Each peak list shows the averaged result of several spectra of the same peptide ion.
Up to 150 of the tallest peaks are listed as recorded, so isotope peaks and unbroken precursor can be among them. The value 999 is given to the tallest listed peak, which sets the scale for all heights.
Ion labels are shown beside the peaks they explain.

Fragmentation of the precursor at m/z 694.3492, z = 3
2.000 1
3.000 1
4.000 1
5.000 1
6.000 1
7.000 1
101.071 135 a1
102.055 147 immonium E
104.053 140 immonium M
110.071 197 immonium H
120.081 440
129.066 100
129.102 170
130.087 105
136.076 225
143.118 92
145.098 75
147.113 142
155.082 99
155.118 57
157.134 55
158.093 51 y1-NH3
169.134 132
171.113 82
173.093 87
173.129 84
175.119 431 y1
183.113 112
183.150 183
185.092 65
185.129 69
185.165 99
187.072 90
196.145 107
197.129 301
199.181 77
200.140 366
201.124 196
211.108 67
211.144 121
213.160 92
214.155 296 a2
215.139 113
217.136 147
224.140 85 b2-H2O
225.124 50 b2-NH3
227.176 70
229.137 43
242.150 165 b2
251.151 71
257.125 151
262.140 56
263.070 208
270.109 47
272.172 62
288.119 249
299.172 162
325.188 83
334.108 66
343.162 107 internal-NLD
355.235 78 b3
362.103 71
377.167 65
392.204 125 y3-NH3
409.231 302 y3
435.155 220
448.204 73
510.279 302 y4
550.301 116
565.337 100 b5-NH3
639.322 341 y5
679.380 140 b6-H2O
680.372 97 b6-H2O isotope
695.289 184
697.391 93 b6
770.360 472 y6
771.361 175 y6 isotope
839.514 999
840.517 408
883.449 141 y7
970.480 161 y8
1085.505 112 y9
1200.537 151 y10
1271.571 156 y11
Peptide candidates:
1. QLLNLDLADDSLMETPHR, near certain
Chemical formula: C88H145N25O31S
Calculated monoisotopic mass: 2080.0259 Da
Intensity explained: 39%
Cleavages seen: 13 of 17
Order taken from the database: Q1-L2, N4-D6, P16-H17

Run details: The sample under study is from Escherichia coli. Precursor fragmentation: HCD.